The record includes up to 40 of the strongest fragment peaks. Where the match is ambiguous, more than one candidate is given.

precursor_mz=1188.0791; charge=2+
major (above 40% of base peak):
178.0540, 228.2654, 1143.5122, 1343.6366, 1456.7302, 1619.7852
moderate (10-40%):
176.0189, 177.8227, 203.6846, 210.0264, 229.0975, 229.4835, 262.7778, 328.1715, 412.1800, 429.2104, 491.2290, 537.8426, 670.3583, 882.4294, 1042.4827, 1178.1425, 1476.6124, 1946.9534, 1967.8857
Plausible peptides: {"GGNLSPMVYITVTC[+57.0215]PDTEGHVK": "fairly high, 90%"}
Mods: carbamidomethylation on C14 | Formula: C102H163N27O34S2 | Monoisotopic mass: 2374.1297 Da | Precursor error: +5.9 ppm | Explained intensity: 54% | Cleavages seen: 9 of 21 | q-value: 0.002 | Measured neutral mass: 2374.144 Da | Order not shown by the fragments: G1-N3, L4-S5, P6-V8, T11-V12, P15-D16, T17-K22
Annotated peaks: 670.36 = y6, 882.43 = y8, 1042.48 = y9, 1143.51 = y10, 1343.64 = y12, 1456.73 = y13, 1619.79 = y14, 1946.95 = y17, 229.10 = b3, 429.21 = b5, 412.18 = b5-NH3, 328.17 = int. PMV

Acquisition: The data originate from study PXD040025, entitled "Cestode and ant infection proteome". Biological source: Temnothorax nylanderi. Protease for the digest: trypsin. Instrument: Q Exactive HF (fragmentation by HCD).